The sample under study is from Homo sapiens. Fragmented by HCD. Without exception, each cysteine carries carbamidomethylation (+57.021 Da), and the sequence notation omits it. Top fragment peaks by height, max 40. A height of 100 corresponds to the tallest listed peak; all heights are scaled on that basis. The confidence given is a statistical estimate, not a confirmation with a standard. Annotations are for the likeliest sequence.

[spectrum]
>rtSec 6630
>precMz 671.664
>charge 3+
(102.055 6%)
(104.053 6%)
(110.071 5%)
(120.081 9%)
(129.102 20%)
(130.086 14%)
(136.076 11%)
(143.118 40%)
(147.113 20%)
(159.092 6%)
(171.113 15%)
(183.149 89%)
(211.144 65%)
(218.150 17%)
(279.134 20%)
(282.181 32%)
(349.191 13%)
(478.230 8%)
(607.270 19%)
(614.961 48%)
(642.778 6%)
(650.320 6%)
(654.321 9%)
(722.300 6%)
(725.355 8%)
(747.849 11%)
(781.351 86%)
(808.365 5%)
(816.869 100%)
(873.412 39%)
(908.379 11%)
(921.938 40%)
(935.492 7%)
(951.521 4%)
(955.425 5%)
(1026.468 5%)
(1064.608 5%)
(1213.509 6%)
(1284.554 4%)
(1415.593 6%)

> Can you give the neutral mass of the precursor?
Using (m/z − 1.00728) × 3, the mass is 2011.970 Da.

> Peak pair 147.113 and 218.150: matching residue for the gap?
Difference 71.037, in line with alanine (A) (residue mass 71.037).

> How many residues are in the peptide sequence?
It has 18 residues.

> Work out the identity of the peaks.
102.055 imm(E), 104.053 imm(M), 129.102 y1-H2O, 130.086 y1-NH3, 143.118 a2, 147.113 y1, 159.092 imm(W), 171.113 b2, 183.149 int PL-CO, 211.144 int PL, 218.150 y2, 282.181 int PLA, 349.191 y3, 478.230 y4, 607.270 y5, 614.961 y16^3+, 654.321 int PGRDLD, 722.300 y6, 781.351 y13^2+, 816.869 y14^2+, 873.412 y15^2+, 908.379 y7, 921.938 y16^2+

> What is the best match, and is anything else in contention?
AVPLAPGRDLDWDEEMAK [secure]